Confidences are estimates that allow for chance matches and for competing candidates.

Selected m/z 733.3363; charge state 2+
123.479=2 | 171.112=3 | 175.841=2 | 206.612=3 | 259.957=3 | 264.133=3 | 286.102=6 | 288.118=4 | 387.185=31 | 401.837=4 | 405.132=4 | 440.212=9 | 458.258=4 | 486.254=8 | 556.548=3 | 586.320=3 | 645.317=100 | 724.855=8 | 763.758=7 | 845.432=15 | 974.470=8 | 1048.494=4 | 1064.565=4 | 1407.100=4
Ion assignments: 645.317 is y6 | 845.432 is y8 | 974.470 is y9 | 286.102 is b3-H2O
Candidate peptides:
1. SSESTESIPANTDK, probability 60%
2. none of these, probability 40%
Precursor neutral mass: 1464.658 Da

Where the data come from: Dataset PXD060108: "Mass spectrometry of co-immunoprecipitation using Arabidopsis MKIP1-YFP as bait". The sample was sourced from Arabidopsis thaliana. Sample conditions: strain: Col-0; extract: anti-YFP co-immunoprecipitate. Enzyme used for proteolysis: trypsin. Tandem mass spectra were obtained on Q Exactive. These are deconvoluted peaks, so an ion of higher charge, the precursor included, can appear at its 1+ m/z.